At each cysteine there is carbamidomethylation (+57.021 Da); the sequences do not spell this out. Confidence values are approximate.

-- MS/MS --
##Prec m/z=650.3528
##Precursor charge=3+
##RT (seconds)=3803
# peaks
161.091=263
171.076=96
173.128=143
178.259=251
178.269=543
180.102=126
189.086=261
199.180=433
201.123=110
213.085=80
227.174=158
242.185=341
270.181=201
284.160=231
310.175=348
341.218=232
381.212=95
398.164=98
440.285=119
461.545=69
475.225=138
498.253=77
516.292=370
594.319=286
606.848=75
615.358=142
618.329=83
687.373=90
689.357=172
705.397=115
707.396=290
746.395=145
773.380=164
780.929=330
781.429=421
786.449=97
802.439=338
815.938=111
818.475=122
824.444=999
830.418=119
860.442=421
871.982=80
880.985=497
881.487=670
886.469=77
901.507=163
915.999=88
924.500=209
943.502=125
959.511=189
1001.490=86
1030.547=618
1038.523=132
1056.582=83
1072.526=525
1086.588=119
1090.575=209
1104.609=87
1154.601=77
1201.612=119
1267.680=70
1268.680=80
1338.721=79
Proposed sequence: TSLSFLNRPDLPNLAYK (confidence 0.99)
Modifications: none | Formula: C89H141N23O26 | Calculated mass: 1948.0418 Da | Precursor mass error: -2.7 ppm | Explained intensity: 42% | Backbone bonds with an ion: 10 of 16 | Source protein: Palmitoyl-protein thioesterase ABHD10, mitochondrial (ABHD10, A0A096MS98) | Position in protein: 53-69 | Precursor neutral mass: 1948.037 Da | Order taken from the database: L6-R8, P9-D10, P12-L14, Y16-K17
Peak annotations: {"a2": 161.091, "b2-H2O": 171.076, "b2": 189.086, "b3-H2O": 284.160, "y2": 310.175, "y3": 381.212, "y6": 705.397, "y12^2+": 707.396, "y13^2+": 780.929, "y13^2+ iso1": 781.429, "y14-NH3^2+": 815.938, "y7": 818.475, "y14^2+": 824.444, "y15-H2O^2+": 871.982, "y15^2+": 880.985, "y15^2+ iso1": 881.487, "y16^2+": 924.500, "y9": 1030.547}
Likely interfering peptide: IIADIFQYTSK, charge 2, m/z 649.85; its peaks: b2 227.174, y4 498.253, y6 773.380, y7 886.469, y8 1001.490, y9 1072.526

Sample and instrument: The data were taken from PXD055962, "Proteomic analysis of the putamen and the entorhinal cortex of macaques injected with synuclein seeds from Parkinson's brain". Recorded for this sample: organism: Papio (baboon). Digestion was done with trypsin. Spectra from Orbitrap Fusion Lumos, fragmentation method HCD.